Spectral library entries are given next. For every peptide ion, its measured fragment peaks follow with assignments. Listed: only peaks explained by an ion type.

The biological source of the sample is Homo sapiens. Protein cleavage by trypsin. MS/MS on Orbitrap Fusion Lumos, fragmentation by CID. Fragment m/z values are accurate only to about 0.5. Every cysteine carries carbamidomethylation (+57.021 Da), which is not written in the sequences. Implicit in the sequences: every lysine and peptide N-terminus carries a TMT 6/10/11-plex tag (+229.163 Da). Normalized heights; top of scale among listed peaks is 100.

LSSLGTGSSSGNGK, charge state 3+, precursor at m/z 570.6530
[376.31,21] "y(1)", [433.38,57] "y(2)",
[434.37,18] "y(2) M+1", [501.63,57] "b(9)-H2O(2+)",
[545.09,100] "b(10)-H2O(2+)", [547.34,44] "y(3)",
[548.39,18] "y(3) M+1", [565.07,70] "precursor-H2O(3+)",
[587.44,18] "y(4)-NH3", [604.44,40] "y(4)",
[630.68,37] "b(12)-H2O(2+)", [668.29,26] "b(13)(2+)",
[674.41,10] "y(5)-NH3", [691.48,19] "y(5)",
[692.48,10] "y(5) M+1", [788.52,8] "b(6)",
[845.56,8] "b(7)"
Posterior probability: 99%

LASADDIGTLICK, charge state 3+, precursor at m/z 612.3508
[325.47,6] "y(3)(2+)", [376.32,16] "y(1)",
[377.31,3] "y(1) M+1", [381.98,3] "y(4)(2+)",
[432.53,2] "y(5)(2+)", [487.07,3] "b(8)(2+)",
[528.61,10] "b(9)-H2O(2+)", [536.34,61] "y(2)",
[585.25,100] "b(10)-H2O(2+)", [594.29,38] "b(10)(2+)",
[641.86,16] "b(11)-H2O(2+) or b(11)-NH3(2+)", [649.50,30] "y(3)",
[650.76,95] "b(11)(2+)", [802.52,3] "b(6)",
[803.51,2] "b(6) M+1", [915.62,2] "b(7)",
[1055.66,3] "b(9)-H2O", [1073.60,2] "b(9)",
[1186.72,2] "b(10)"
Posterior probability: 99%